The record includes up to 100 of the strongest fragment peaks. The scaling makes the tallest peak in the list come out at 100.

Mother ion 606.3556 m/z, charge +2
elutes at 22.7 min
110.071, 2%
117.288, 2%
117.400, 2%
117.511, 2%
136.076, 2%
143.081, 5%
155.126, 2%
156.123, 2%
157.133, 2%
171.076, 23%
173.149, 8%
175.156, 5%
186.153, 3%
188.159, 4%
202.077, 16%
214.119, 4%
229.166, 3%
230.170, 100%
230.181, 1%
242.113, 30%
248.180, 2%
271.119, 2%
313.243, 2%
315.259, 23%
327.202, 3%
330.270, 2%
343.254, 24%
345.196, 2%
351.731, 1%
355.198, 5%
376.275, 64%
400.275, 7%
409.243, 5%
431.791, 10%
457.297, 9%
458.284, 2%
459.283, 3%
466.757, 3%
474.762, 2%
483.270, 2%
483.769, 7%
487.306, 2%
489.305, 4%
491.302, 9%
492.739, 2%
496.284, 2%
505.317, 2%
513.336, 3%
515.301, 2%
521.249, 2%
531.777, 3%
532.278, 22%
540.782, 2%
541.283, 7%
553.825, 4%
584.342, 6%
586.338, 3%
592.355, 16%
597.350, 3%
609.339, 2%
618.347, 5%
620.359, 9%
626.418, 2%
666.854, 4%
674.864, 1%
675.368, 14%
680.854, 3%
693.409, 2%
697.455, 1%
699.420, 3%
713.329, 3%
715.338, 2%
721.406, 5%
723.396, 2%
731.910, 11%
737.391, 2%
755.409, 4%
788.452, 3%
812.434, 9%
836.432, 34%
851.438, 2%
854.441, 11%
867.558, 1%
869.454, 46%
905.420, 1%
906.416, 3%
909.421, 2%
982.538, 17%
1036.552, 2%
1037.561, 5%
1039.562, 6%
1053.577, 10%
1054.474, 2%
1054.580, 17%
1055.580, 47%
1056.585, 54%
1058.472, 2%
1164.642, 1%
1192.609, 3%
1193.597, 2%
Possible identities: {"[TMT6plex]-IGGYTDK[TMT6plex]": 0.99}
Precursor mass error: +0.3 ppm | Bond coverage: 6 of 6 | Measured neutral mass: 1210.697 Da | Residues the ladder does not order: none
Matched peaks: Imm-Y at 136.076, cleaved tag at 230.170, a1 at 315.259, b1 at 343.254, y1 at 376.275, b2 at 400.275, b3 at 457.297, y2 at 491.302, y3 at 592.355, p-H2O²⁺ at 597.350, b4 at 620.359, a5 at 693.409, b5 at 721.406, y4 at 755.409, y5 at 812.434, b6 at 836.432, y6-H2O at 851.438, y6 at 869.454

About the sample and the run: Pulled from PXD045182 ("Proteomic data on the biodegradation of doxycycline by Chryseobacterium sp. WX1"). This sample is of Chryseobacterium sp. P567 origin. Recorded for this sample: strain: WX1; material: cells; time: 24 h; medium: doxycycline degradation medium. Protease for the digest: trypsin. Note that the data were acquired on Orbitrap Exploris 480 with HCD fragmentation.